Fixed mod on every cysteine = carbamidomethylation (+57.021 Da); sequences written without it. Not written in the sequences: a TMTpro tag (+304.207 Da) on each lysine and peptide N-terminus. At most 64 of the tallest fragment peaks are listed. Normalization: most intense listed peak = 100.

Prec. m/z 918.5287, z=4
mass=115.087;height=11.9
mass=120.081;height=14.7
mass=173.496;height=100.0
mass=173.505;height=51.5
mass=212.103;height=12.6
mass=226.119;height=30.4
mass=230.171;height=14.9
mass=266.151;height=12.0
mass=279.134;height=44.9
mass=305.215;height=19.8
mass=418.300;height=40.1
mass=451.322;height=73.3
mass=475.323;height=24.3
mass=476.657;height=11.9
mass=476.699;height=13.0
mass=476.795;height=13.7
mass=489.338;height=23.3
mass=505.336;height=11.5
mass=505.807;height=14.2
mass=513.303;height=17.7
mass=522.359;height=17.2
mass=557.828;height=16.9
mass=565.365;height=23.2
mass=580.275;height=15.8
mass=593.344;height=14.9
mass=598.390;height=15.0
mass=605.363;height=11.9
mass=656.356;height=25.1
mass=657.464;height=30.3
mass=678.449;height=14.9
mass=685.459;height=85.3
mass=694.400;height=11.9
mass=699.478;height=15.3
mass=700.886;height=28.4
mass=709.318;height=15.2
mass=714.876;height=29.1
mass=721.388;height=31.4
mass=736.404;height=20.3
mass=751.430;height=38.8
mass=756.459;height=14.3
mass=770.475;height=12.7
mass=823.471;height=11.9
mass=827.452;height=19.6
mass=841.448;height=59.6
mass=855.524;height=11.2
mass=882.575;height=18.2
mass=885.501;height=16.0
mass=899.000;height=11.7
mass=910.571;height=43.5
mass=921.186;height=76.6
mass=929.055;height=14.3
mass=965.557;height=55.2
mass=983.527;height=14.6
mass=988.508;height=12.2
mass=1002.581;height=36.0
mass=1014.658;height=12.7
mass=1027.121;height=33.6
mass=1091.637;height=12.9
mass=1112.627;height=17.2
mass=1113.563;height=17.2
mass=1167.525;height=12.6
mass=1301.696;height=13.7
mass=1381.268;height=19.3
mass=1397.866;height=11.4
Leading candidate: LGPLPQPPAAQDEPVFAQLKPVLGAANPAR - 90%
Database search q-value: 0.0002
From protein: Krueppel-like factor 5 (Klf5, Q9Z0Z7)
Location: 12-41
Precursor neutral mass: 3670.086 Da
Order not fixed by the main ion series: P3-L4, P5-Q6, P7-D12, P14-V15, A17-L19, P21-L23, G24-R30
Fragment ions: 120.081: immonium F; 266.151: int PPA; 305.215: cleaved tag; 418.300: b1; 475.323: b2; 580.275: int PPAAQD; 656.356: y7; 657.464: a4; 685.459: b4; 855.524: y14++; 882.575: a6; 910.571: b6; 921.186: y24+++; 929.055: y15++; 965.557: y10; 1027.121: y17++; 1091.637: y18++; 1381.268: y24++; 1397.866: y11

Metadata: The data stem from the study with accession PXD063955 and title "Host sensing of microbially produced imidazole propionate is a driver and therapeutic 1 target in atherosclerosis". The sample comes from Mus musculus. The sample was digested using trypsin. Instrument = Orbitrap Fusion; fragmentation = HCD.